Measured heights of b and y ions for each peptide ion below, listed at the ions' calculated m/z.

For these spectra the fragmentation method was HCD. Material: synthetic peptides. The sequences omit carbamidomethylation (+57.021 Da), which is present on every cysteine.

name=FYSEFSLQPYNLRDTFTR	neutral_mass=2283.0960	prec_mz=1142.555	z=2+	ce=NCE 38
#peak_mz,rel. int.,assignment
524.2827,100,y4
175.1190,47,y1
311.1390,41,b2
879.4521,26,y14^2
398.1711,21,b3
639.3097,20,y5
641.8306,20,y10^2
527.2136,13,b4
423.2350,10,y3
1282.6538,9,y10
1760.8279,9,b14
276.1666,8,y2
805.9179,8,y13^2
987.4894,8,y16^2
705.8599,7,y11^2
762.4019,7,y12^2
674.2820,6,b5
761.3141,2,b6
795.4108,2,y6
943.9734,2,y15^2
1002.4567,2,b8
END

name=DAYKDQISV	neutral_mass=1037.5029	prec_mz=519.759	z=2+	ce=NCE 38
#peak_mz,rel. int.,assignment
205.1183,100,y2
118.0863,49,y1
721.3151,46,b6
593.2566,28,b5
187.0713,27,b2
350.1347,12,b3
478.2296,8,b4
689.3828,6,y6
834.3992,4,b7
852.4462,3,y7
461.2193,2,b8^2
361.1612,1,b6^2
END

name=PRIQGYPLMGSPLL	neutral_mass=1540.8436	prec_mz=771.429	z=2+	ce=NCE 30
#peak_mz,rel. int.,assignment
342.2387,100,y3
1200.6194,70,b11
715.3886,45,b6
925.5254,33,b8
1056.5659,27,b9
406.7243,17,b7^2
1113.5874,17,b10
245.1860,16,y2
827.4695,12,y8
600.8134,11,b11^2
463.2664,9,b8^2
557.2973,9,b10^2
649.3397,9,b12^2
495.3038,8,b4
429.2708,7,y4
528.7866,7,b9^2
254.1611,5,b2
705.8818,5,b13^2
617.3327,4,y6
812.4413,4,b7
132.1019,3,y1
367.2452,3,b3
552.3253,3,b5
1410.7562,2,b13
END

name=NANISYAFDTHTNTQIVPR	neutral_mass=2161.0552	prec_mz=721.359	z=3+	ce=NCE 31
#peak_mz,rel. int.,assignment
875.4314,100,y15^2
186.0873,97,b2
272.1717,64,y2
300.1302,63,b3
928.5211,54,y8
750.3837,44,y13^2
831.9153,40,y14^2
1065.5800,31,y9
371.2401,29,y3
175.1190,26,y1
714.8651,25,y12^2
1166.6277,24,y10
827.4734,22,y7
533.2936,21,y9^2
988.9949,21,y17^2
931.9734,19,y16^2
1281.6545,19,y11
583.8174,16,y10^2
641.3309,14,y11^2
413.2143,13,b4
1428.7230,12,y12
484.3242,10,y4
612.3828,10,y5
713.4304,8,y6
1499.7601,7,y13
END

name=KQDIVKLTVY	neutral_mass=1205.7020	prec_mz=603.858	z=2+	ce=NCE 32
#peak_mz,rel. int.,assignment
584.3402,100,b5
182.0812,89,y1
281.1496,57,y2
712.4352,50,b6
825.5193,43,b7
623.3763,39,y5
926.5670,39,b8
485.2718,35,b4
950.5557,30,y8
372.1878,26,b3
463.7871,26,b8^2
513.3213,26,b9^2
257.1608,17,b2
722.4447,17,y6
1078.6143,17,y9
413.2633,15,b7^2
END

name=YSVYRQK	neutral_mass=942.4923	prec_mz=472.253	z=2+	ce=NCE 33
#peak_mz,rel. int.,assignment
780.4363,100,y6
594.3358,64,y4
693.4042,57,y5
147.1128,30,y1
251.1026,17,b2
390.7218,15,y6^2
347.2057,12,y5^2
431.2725,9,y3
275.1714,5,y2
END

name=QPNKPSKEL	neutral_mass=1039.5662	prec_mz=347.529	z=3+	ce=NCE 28
#peak_mz,rel. int.,assignment
455.2431,100,b8^2
573.3243,65,y5
226.1186,43,b2
287.1658,40,y5^2
476.2715,38,y4
132.1019,20,y1
389.2395,16,y3
390.7218,9,b7^2
456.7611,9,y8^2
351.2133,8,y6^2
408.2347,7,y7^2
652.3413,3,b6
701.4192,3,y6
261.1445,2,y2
815.4622,2,y7
END

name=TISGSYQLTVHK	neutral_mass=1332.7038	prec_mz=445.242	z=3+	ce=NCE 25
#peak_mz,rel. int.,assignment
560.2933,100,y10^2
597.3719,18,y5
215.1390,16,b2
484.2878,15,y4
488.2665,11,y8^2
516.7773,11,y9^2
725.4304,11,y6
284.1717,10,y2
444.7505,8,y7^2
147.1128,6,y1
888.4938,6,y7
383.2401,4,y3
616.8353,4,y11^2
975.5258,3,y8
363.2189,1,y6^2
737.3464,1,b7
END

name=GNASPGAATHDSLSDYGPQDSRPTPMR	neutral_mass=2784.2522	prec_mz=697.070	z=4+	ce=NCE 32
#peak_mz,rel. int.,assignment
819.3801,100,y23^3
702.8381,35,y12^2
172.0717,29,b2
422.7265,29,y7^2
848.3908,24,y24^3
903.9256,24,y16^2
961.4391,21,y17^2
803.8676,18,y14^2
243.1088,15,b3
787.0292,15,y22^3
1029.9685,15,y18^2
175.1190,12,y1
621.3064,9,y11^2
686.9814,9,y18^3
760.3516,9,y13^2
860.4096,9,y15^2
1080.4923,9,y19^2
330.1408,6,b4
592.7957,6,y10^2
601.3126,6,y5
744.3430,6,y20^3
768.0221,6,y21^3
844.4458,6,y7
872.0699,6,y25^3
1014.9301,6,b21^2
1116.0109,6,y20^2
720.6640,3,y19^3
1180.0402,3,y22^2
END

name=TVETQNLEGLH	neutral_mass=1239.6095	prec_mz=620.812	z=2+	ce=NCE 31
#peak_mz,rel. int.,assignment
201.1234,100,b2
1040.5007,99,y9
156.0768,67,y1
911.4581,59,y8
326.1823,44,y3
682.3519,40,y6
455.2249,33,y4
330.1660,24,b3
568.3090,21,y5
810.4105,19,y7
456.2327,9,y8^2
269.1608,7,y2
405.7089,4,y7^2
431.2137,4,b4
570.2882,3,y10^2
520.7540,2,y9^2
559.2722,2,b5
673.3151,2,b6
END

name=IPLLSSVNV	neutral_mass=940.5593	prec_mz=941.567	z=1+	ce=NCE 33
#peak_mz,rel. int.,assignment
324.2282,100,b3
211.1441,76,b2
437.3122,27,b4
524.3442,13,b5
232.1292,10,y2
611.3763,7,b6
828.4825,5,y8
710.4447,4,b7
824.4876,4,b8
331.1976,2,y3
505.2617,2,y5
618.3457,2,y6
END

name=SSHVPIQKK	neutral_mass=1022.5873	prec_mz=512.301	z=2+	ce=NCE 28
#peak_mz,rel. int.,assignment
613.4032,100,y5
411.1987,54,b4
425.2689,48,y7^2
312.1302,47,b3
712.4716,30,y6
147.1128,20,y1
275.2078,11,y2
749.3940,8,b7
468.7849,7,y8^2
END

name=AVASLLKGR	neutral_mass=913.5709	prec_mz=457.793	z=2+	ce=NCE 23
#peak_mz,rel. int.,assignment
744.4727,100,y7
372.7400,95,y7^2
171.1128,39,b2
673.4355,36,y6
473.3195,34,y4
337.2214,22,y6^2
422.2742,18,y8^2
586.4035,17,y5
360.2354,16,y3
242.1499,13,b3
232.1404,11,y2
329.1819,8,b4
442.2660,6,b5
175.1190,4,y1
555.3501,4,b6
740.4665,2,b8
END

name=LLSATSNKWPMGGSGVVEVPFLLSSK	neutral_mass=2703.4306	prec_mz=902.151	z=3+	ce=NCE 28
#peak_mz,rel. int.,assignment
791.4662,100,y7
1118.6456,67,y10
1019.5771,62,y9
1001.5414,41,b9
227.1754,31,b2
890.5346,24,y8
852.4554,18,y17^2
1239.6385,18,y24^2
744.3692,17,b15^2
321.1768,15,y3
1274.7355,13,y12
314.2074,11,b3
434.2609,11,y4
1196.1224,9,y23^2
1229.6348,9,b11
1703.9037,9,y17
793.9034,8,b16^2
1066.5641,8,y20^2
147.1128,7,y1
547.3450,7,y5
615.3210,7,b11^2
1160.6039,7,y22^2
234.1448,6,y2
END